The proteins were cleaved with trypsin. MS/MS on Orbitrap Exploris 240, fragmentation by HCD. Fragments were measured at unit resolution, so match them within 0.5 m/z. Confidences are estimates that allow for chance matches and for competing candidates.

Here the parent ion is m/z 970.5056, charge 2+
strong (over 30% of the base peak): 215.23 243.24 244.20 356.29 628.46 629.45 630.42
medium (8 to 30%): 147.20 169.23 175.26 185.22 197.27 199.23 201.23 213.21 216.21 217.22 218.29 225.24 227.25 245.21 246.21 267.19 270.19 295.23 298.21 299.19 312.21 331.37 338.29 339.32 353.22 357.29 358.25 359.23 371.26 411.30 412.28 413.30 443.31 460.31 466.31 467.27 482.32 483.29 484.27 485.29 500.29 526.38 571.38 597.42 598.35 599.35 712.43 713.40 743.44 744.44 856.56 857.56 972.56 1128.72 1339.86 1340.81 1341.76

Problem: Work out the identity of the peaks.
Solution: 147.20 y(1) +K; 331.37 y(3) +LA; 460.31 y(4) +E; 628.46 y(6) +PA; 743.44 y(7) +D; 856.56 y(8) +I; 1339.86 y(13); 243.24 b(2) +EI; 356.29 b(3) +I; 201.23 y(2)-NH3; 443.31 y(4)-NH3; 225.24 b(2)-H2O; 338.29 b(3)-H2O; 215.23 a(2)

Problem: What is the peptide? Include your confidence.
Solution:
1. EIIMNPDGTIIDPAELAK | very high

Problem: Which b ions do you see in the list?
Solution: b2 and b3.

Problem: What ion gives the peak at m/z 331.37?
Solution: It is y(3) at m/z 331.37: the last 3 residues (LAK), charge 1+.

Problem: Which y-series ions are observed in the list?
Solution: y1, y3, y4, y6, y7, y8 and y13.